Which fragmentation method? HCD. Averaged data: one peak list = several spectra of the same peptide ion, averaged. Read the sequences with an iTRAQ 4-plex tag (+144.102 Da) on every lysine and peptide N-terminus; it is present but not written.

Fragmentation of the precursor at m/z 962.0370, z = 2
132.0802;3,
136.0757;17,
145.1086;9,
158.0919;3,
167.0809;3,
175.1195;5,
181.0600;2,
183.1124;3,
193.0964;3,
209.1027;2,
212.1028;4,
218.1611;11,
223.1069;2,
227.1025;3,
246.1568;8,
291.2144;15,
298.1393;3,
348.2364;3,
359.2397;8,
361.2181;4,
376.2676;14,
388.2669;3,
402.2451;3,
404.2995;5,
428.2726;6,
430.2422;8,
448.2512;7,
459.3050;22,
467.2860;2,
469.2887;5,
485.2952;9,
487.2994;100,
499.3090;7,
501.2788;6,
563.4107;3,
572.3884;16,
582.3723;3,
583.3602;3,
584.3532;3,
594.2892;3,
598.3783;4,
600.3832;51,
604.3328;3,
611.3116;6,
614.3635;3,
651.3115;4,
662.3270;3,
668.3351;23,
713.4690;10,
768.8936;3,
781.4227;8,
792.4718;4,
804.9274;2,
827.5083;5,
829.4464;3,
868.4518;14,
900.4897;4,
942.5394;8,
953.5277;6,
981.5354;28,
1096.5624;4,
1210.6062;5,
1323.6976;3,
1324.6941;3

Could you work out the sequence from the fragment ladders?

Since the precursor at m/z 962.0370 has charge 2+, its neutral mass is 1922.059 Da.

y ions, from the C-terminus, starting at water plus a proton (19.018):
y1 175.1195: +156.1017 = R
y? 361.2181: +186.0986 = a gap that could be W, or S + V
y? 448.2512: +87.0331 = S
y? 611.3116: +163.0604 = Y
y? 668.3351: +57.0235 = G
y? 781.4227: +113.0876 = L/I
y? 868.4518: +87.0291 = S
y? 981.5354: +113.0836 = L/I
y? 1096.5624: +115.0270 = D
y? 1210.6062: +114.0438 = N
y? 1323.6976: +113.0914 = L/I
Spacing between the final y ion and MH+: 599.37 = an unread stretch

In the b series, reading runs from the N-terminus and begins at a proton (1.007):
b1 246.1568: +245.1495 = T with the terminal +144.10
b2 359.2397: +113.0829 = L/I
b3 487.2994: +128.0597 = Q
b4 600.3832: +113.0838 = L/I
b5 713.4690: +113.0858 = L/I
b6 827.5083: +114.0393 = N
b7 942.5394: +115.0311 = D

Combined: TLQLLNDLSLGYS[186.0986]R. These steps give only the mass of each gap. Read L as L or I.

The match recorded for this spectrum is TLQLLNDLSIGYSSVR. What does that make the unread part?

186.0986 = SV (calculated 186.100)
Whole peptide: calculated 1922.059 Da, measured 1922.059.

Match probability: 99%
Peak labels: 175.1195 y1 +R; 361.2181 y3 +SV; 448.2512 y4 +S; 611.3116 y5 +Y; 668.3351 y6 +G; 781.4227 y7 +I; 868.4518 y8 +S; 981.5354 y9 +L; 1096.5624 y10 +D; 1210.6062 y11 +N; 1323.6976 y12 +L; 246.1568 b1 +T; 359.2397 b2 +L; 487.2994 b3 +Q; 600.3832 b4 +L; 713.4690 b5 +L; 827.5083 b6 +N; 942.5394 b7 +D; 158.0919 y1-NH3; 430.2422 y4-H2O; 594.2892 y5-NH3; 651.3115 y6-NH3; 469.2887 b3-H2O; 582.3723 b4-H2O; 583.3602 b4-NH3; 218.1611 a1; 459.3050 a3; 572.3884 a4; 953.5277 p-NH3 2+; 136.0757 imm. Y; 145.1086 intact tag; 1324.6941 y12 isotope